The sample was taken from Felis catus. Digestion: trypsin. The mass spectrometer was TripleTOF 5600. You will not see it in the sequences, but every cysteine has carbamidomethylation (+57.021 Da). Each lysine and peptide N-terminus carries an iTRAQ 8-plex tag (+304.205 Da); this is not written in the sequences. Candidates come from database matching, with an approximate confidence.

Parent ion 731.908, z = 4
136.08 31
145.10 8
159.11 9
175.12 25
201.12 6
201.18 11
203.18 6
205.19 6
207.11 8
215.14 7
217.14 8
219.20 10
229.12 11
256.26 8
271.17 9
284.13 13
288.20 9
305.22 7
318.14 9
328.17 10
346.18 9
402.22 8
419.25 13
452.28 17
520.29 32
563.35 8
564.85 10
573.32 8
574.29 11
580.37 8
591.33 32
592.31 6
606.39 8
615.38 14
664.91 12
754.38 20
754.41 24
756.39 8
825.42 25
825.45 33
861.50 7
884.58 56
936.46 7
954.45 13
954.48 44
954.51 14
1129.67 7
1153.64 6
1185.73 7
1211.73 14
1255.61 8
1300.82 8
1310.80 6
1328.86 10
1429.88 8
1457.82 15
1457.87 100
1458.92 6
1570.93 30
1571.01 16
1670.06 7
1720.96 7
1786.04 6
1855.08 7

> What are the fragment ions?
175.12: y1 +R
288.20: y2 +L
419.25: y3 +M
520.29: y4 +T
591.33: y5 +A
754.38: y6 +Y
825.42: y7 +A
954.48: y8 +E
1255.61: y11 +DSV
452.28: b1 +F
884.58: b2 +K
564.85: b4²⁺ +PF
615.38: b5²⁺ +T
664.91: b6²⁺ +V
1457.87: b7 +E
1570.93: b8 +I
271.17: y2-NH3
402.22: y3-NH3
573.32: y5-H2O
574.29: y5-NH3
936.46: y8-H2O
1211.73: b5-H2O
1310.80: b6-H2O
1855.08: b11-NH3
201.12: int. TV
229.12: int. VE
328.17: int. PFT-H2O
346.18: int. PFT
136.08: immonium Y

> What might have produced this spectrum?
FKPFTVEIVDSVEAYATMLR, probability 99%

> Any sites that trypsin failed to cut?
No missed cleavages.

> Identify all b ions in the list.
b1, b2, b4, b5, b6, b7 and b8.

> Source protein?
Phosphoglucomutase 1 (PGM1, A0ABI7YEA0), residues 199 to 218.

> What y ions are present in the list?
y1, y2, y3, y4, y5, y6, y7, y8 and y11.